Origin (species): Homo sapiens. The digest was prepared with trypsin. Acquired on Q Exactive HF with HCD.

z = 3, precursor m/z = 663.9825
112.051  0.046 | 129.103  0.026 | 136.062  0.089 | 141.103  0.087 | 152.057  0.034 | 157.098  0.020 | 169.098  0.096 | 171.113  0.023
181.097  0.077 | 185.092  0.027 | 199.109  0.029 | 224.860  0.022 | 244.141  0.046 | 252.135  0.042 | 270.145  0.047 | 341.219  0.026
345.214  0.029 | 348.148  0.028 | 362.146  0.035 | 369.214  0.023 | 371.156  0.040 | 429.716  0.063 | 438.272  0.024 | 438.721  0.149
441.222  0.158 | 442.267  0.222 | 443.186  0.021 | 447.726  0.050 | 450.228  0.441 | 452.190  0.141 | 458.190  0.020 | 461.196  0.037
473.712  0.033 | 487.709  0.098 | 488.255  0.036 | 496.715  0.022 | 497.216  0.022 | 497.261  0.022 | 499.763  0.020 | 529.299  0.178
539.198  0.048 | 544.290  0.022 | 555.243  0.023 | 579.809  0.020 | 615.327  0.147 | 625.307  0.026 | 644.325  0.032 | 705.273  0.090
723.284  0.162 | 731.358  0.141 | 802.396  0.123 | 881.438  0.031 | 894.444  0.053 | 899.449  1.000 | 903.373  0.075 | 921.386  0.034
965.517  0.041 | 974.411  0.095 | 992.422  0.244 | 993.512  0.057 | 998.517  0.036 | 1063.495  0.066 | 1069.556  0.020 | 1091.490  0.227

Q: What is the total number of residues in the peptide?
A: The peptide has 19 residues.

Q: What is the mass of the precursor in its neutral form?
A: 1988.926 Da, obtained as 3 × (m/z − 1.00728).

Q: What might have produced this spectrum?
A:
- RSS[+79.9663]QPSPTAVPASDSPPTK, probable, 85%
- RS[+79.9663]SQPSPTAVPASDSPPTK, unlikely, 10%
The peaks do not settle the modification site.

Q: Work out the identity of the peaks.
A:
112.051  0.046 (?) | 129.103  0.026 (y1-H2O) | 136.062  0.089 (?) | 141.103  0.087 (int PA-CO) | 152.057  0.034 (?) | 157.098  0.020 (int PS-CO) | 169.098  0.096 (int PA) | 171.113  0.023 (int AV)
181.097  0.077 (int PT-H2O) | 185.092  0.027 (int PS) | 199.109  0.029 (int PT) | 224.860  0.022 (?) | 244.141  0.046 (b2) | 252.135  0.042 (int PTA-H2O) | 270.145  0.047 (int PTA) | 341.219  0.026 (?)
345.214  0.029 (y3) | 348.148  0.028 (?) | 362.146  0.035 (b6^2) | 369.214  0.023 (int PTAV) | 371.156  0.040 (int PASD) | 429.716  0.063 (?) | 438.272  0.024 (?) | 438.721  0.149 (?)
441.222  0.158 (b4-H3PO4) | 442.267  0.222 (y4) | 443.186  0.021 (?) | 447.726  0.050 (b9-H3PO4^2) | 450.228  0.441 (y9^2) | 452.190  0.141 (b8-H2O^2) | 458.190  0.020 (int PASDS) | 461.196  0.037 (b8^2)
473.712  0.033 (?) | 487.709  0.098 (b9-H2O^2) | 488.255  0.036 (?) | 496.715  0.022 (b9^2) | 497.216  0.022 (b9^2 isotope) | 497.261  0.022 (b10-H3PO4^2) | 499.763  0.020 (y10^2) | 529.299  0.178 (y5)
539.198  0.048 (b4) | 544.290  0.022 (?) | 555.243  0.023 (int PASDSP) | 579.809  0.020 (?) | 615.327  0.147 (?) | 625.307  0.026 (b6-H3PO4) | 644.325  0.032 (y6) | 705.273  0.090 (b6-H2O)
723.284  0.162 (b6) | 731.358  0.141 (y7) | 802.396  0.123 (y8) | 881.438  0.031 (y9-H2O) | 894.444  0.053 (b9-H3PO4) | 899.449  1.000 (y9) | 903.373  0.075 (b8-H2O) | 921.386  0.034 (b8)
965.517  0.041 (?) | 974.411  0.095 (b9-H2O) | 992.422  0.244 (b9) | 993.512  0.057 (b10-H3PO4) | 998.517  0.036 (y10) | 1063.495  0.066 (a10) | 1069.556  0.020 (y11) | 1091.490  0.227 (b10)

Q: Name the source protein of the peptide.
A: MAP7 domain-containing protein 1 (MAP7D1, Q3KQU3), residues 111 to 129.

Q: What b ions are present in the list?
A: b2, b4, b6, b8, b9 and b10.

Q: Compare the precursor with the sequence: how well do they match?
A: Calculated m/z 663.9808 implies an error of +2.6 ppm.

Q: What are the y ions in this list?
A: y3, y4, y5, y6, y7, y8, y9, y10 and y11.